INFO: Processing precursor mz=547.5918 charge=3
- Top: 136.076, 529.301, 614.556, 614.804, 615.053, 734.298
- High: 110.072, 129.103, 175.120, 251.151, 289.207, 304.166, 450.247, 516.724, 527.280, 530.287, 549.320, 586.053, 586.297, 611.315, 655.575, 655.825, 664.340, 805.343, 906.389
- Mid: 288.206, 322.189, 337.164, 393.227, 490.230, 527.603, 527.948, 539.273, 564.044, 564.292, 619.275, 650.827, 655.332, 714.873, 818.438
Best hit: HAGALVDATADEADER
Confidence: 99%
PTMs: none
Molecular formula: C66H105N21O28
Monoisotopic mass: 1639.7438 Da
Precursor error: +6.0 ppm
Bond coverage: 11 of 15
Source protein: DUF883 domain-containing protein (C3Y92_00885, A0A4P6HJA3)
Residues: 21-36
Order not fixed by the main ion series: H1-A4, A13-D14
Peak labels: 110.072 imm(H); 175.120 y1; 304.166 y2; 337.164 b4; 450.247 b5; 490.230 y4; 549.320 b6; 619.275 y5; 664.340 b7; 734.298 y6; 805.343 y7; 906.389 y8

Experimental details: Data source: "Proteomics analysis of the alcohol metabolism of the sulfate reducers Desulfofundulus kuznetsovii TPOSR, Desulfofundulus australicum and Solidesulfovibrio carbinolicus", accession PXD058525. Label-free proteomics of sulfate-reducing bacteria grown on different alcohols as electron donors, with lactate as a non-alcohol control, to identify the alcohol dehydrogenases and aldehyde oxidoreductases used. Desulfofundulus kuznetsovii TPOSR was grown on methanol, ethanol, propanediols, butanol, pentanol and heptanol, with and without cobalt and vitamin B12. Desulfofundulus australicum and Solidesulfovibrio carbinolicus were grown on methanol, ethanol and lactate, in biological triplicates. Sample conditions: material: cells; genotype: wild type; treatment: electron donor: ethanol; dose: 20 mM; medium: sulfate basal medium with cobalt and vitamin B12; time: mid-exponential phase. Proteins were cut into peptides with trypsin. Precursors were fragmented using HCD; instrument: Orbitrap Exploris 480.